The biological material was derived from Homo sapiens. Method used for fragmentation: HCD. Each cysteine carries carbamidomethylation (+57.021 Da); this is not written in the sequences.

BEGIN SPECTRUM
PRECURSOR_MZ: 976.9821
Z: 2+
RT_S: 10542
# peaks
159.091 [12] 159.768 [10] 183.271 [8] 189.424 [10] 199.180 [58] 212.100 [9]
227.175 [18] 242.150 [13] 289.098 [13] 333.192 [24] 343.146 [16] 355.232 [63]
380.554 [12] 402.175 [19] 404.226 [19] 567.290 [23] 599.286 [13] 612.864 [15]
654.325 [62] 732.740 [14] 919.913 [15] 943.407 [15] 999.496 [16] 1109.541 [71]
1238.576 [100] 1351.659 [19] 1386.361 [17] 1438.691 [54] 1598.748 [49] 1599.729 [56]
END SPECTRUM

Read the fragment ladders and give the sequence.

Precursor: m/z 976.9821; charge: 2+; neutral mass: 1951.950 Da.

y ladder, read from the C-terminal end, beginning with water plus a proton (19.018):
y2 333.192: +314.174 = a gap consistent with K + W
y3 404.226: +71.034 = A
y4 567.290: +163.064 = Y
y5 654.325: +87.035 = S
y 1109.541: +455.216 = a gap (residues unknown)
y 1238.576: +129.035 = E
y 1351.659: +113.083 = L/I
y 1438.691: +87.032 = S
Beyond the last y ion, up to the whole peptide (MH+): 514.27 = a gap (residues unknown)

b series, read from the N-terminus, beginning at a proton (1.007):
b2 227.175: +226.168 = tentatively L/I + L/I
b3 355.232: +128.057 = Q

Between the cleavages of b 355.232 and y 1438.691, by the precursor mass: 160.04 = C(+57.02)

From these steps alone: [226.168 Da]QCSLE[455.216 Da]SYA[314.174 Da]. Mass does not tell L from I, so L stands for either.

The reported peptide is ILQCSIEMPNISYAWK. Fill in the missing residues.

226.168: IL, 226.168 by calculation
455.216: MPNI, 455.220 by calculation
314.174: WK, 314.174 by calculation
The peptide's calculated mass is 1951.954 Da.

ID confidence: firm, 99%
Fragment assignments: 159.091 [imm W] | 199.180 [a2] | 212.100 [int. PN] | 227.175 [b2] | 242.150 [int. LQ] | 289.098 [int. QC] | 333.192 [y2] | 355.232 [b3] | 404.226 [y3] | 567.290 [y4] | 654.325 [y5] | 1109.541 [y9] | 1238.576 [y10] | 1351.659 [y11] | 1438.691 [y12] | 1598.748 [y13]